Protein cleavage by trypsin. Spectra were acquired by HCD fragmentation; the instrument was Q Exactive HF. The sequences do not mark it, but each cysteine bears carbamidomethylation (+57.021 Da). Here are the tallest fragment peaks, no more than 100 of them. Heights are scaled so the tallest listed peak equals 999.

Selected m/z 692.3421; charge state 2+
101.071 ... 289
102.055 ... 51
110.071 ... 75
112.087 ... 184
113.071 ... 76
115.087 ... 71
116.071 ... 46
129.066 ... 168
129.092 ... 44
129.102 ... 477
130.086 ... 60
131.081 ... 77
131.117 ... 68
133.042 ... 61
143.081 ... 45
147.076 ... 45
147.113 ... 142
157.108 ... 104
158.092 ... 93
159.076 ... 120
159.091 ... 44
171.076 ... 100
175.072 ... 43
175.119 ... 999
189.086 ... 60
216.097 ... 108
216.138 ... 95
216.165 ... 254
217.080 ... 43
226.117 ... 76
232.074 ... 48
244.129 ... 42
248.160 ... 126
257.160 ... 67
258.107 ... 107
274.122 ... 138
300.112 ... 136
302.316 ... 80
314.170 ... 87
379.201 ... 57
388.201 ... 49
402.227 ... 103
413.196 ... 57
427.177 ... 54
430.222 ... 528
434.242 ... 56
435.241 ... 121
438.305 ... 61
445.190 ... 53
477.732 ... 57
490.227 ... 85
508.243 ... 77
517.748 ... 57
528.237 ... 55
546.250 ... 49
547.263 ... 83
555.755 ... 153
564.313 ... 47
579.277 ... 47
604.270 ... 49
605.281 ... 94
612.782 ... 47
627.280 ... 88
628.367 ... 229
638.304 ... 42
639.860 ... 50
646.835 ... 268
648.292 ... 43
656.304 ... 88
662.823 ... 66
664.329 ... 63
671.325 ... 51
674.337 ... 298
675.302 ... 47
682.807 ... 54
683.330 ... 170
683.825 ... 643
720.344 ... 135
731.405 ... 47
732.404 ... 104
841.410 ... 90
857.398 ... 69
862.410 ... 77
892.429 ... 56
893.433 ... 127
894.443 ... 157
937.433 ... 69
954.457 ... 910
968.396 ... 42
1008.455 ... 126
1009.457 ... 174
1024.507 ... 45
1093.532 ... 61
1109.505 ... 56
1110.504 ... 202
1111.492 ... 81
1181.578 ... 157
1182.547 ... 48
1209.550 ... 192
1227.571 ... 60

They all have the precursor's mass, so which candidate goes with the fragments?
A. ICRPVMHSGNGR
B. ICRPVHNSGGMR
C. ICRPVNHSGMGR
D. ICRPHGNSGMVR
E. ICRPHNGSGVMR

The answer is D, ICRPHGNSGMVR. Totals of matched b and y ions: 11 for A, 8 for B, 8 for C, 13 for D and 11 for E.

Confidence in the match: 99%
Labelled peaks: 175.119 y1, 720.344 y7, 857.398 y8, 954.457 y9, 477.732 y9++, 274.122 b2, 430.222 b3, 664.329 b5, 490.227 b9++, 1110.504 b10, 555.755 b10++, 1209.550 b11, 605.281 b11++, 157.108 y1-H2O, 158.092 y1-NH3, 257.160 y2-NH3, 388.201 y3-NH3, 937.433 y9-NH3, 1093.532 y10-NH3, 547.263 y10-NH3++, 627.280 y11-NH3++, 413.196 b3-NH3, 402.227 a3, 683.330 parent-H2O++, 683.825 parent-NH3++, 110.071 immonium H, 112.087 immonium R-NH3, 133.042 immonium C(cam)